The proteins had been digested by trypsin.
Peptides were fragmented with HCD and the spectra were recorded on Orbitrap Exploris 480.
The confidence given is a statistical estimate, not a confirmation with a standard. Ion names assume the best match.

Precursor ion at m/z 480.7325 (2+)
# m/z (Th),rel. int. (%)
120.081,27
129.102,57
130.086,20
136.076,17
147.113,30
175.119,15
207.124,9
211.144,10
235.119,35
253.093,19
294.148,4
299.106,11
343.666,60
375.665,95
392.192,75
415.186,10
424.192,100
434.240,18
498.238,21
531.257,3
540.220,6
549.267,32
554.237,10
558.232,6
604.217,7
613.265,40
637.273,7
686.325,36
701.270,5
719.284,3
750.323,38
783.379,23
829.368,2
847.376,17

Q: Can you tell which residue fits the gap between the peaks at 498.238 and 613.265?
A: Gap of 115.027 observed, consistent with residue mass 115.027 for aspartate (D).

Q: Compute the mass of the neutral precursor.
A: It comes to 959.450 Da, via (m/z − 1.00728) × 2.

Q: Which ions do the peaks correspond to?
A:
147.113: y1 +K
294.148: y2 +M(ox)
498.238: y4 +FG
613.265: y5 +D
750.323: y6 +H
375.665: y6(2+)
847.376: y7 +P
424.192: y7(2+)
211.144: b2 +IP
129.102: y1-H2O
130.086: y1-NH3
434.240: y4-CH4SO
549.267: y5-CH4SO
686.325: y6-CH4SO
343.666: y6-CH4SO(2+)
783.379: y7-CH4SO
829.368: y7-H2O
392.192: y7-CH4SO(2+)
415.186: y7-H2O(2+)
207.124: int PH-CO
235.119: int PH
253.093: int HD
554.237: int PHDFG
701.270: int PHDFGM(ox)
120.081: imm F

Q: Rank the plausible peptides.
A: IPHDFGM(ox)K (0.99)